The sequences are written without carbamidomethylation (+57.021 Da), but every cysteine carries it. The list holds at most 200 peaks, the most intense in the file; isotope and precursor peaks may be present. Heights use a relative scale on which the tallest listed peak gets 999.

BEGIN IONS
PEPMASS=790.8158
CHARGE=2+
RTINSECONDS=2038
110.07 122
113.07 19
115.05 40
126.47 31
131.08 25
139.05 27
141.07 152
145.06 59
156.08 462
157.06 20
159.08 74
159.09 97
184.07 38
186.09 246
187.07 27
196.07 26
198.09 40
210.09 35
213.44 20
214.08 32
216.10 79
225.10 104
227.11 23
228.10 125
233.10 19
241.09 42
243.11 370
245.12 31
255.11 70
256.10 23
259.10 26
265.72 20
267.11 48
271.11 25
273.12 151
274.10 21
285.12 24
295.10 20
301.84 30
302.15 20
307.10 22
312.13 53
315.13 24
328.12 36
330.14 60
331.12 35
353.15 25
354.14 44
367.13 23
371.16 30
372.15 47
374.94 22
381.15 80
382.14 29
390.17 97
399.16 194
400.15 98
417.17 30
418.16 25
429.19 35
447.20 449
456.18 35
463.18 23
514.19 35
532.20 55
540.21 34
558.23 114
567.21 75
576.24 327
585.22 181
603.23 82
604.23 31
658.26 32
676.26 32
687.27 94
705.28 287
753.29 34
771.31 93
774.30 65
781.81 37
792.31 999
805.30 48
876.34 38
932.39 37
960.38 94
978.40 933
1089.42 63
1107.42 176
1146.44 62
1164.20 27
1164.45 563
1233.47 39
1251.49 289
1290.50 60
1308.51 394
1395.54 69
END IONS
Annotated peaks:
978.40	y(8)
1164.45	y(10)
156.08	y(1)
447.20	y(4)
1308.51	y(12)
243.11	y(2)
576.24	y(5)
1251.49	y(11)
705.28	y(6)
186.09	b(3)
399.16	b(6)-18
585.22	b(8)-18
1107.42	y(9)
141.07	int AS-18
273.12	b(4)
110.07	imm H
558.23	y(5)-18
225.10	y(2)-18
390.17	y(3)
159.09	imm W
687.27	y(6)-18
960.38	y(8)-18
771.31	b(9)-18
603.23	b(8)
216.10	int GAS
159.08	int AS
255.11	b(4)-18
1395.54	y(13)
774.30	y(7)-18
1089.42	y(9)-18
1146.44	y(10)-18
1290.50	y(12)-18
330.14	b(5)
145.06	int SG
532.20	int EWSE
312.13	b(5)-18
198.09	int GAS-18
115.05	b(2)
1233.47	y(11)-18
876.34	b(10)
781.81	precursor-18^2+
331.12	int GSGE
456.18	b(7)-18
429.19	y(4)-18
245.12	a(4)
417.17	b(6)
187.07	int GE
131.08	int AS-28
463.18	int EEGF
274.10	int SGE
Ranking: {"GGASGSGEWSEEGFSH": "99%"}
Chemical formula: C66H89N19O27 | Theoretical neutral mass: 1579.6175 Da | Bond coverage: 13 of 15 | Protein match: Protein CASP (SMACR_04463, A0A8S9A133) | Protein positions: 723-738 | Taxon: Sordaria macrospora | Specificity: one end was not made by the enzyme

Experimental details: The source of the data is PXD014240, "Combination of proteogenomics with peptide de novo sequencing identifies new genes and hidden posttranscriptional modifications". The sample is from Sordaria macrospora. Sample details: strain: R19027 (wild type); genotype: wild type; genome: PRJNA391581; material: mycelium; time: 7 days; medium: BMM liquid medium; method: trypsin digestion, pH 8. Proteins were proteolysed with trypsin.